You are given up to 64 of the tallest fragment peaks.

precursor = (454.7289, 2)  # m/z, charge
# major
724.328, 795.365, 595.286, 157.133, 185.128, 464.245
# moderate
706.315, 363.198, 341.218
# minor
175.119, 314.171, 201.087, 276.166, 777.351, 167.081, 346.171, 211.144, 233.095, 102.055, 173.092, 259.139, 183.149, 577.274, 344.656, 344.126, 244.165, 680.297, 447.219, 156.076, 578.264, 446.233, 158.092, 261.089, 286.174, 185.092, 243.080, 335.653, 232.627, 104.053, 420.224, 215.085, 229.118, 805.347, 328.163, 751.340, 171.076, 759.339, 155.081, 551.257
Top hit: LAEMTSTR
Confidence: 99%
Formula: C36H65N11O14S | Calculated mass: 907.4433 Da | Share of listed intensity explained: 90% | Measured neutral mass: 907.443 Da | Residues whose order the peaks leave open: none
What each peak is: 724.328 y6, 795.365 y7, 595.286 y5, 157.133 a2, 185.128 b2, 464.245 y4, 706.315 y6-H2O, 363.198 y3, 175.119 y1, 314.171 b3, 201.087 int. AE, 276.166 y2, 777.351 y7-H2O, 346.171 y3-NH3, 233.095 int. MT, 102.055 Imm-E, 173.092 int. AE-CO, 259.139 y2-NH3, 577.274 y5-H2O, 447.219 y4-NH3, 578.264 y5-NH3, 446.233 y4-H2O, 158.092 y1-NH3, 261.089 int. EM, 286.174 a3, 243.080 int. EM-H2O, 232.627 y4++, 104.053 Imm-M, 215.085 int. MT-H2O

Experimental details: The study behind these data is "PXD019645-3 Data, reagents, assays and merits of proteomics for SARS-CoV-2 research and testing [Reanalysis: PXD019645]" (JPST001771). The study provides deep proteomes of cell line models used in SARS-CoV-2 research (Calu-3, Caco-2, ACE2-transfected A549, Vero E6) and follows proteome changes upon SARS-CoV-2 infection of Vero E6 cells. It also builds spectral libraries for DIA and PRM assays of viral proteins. The proteins underwent trypsin digestion. The mass spectrometer used for acquisition was Orbitrap Fusion Lumos.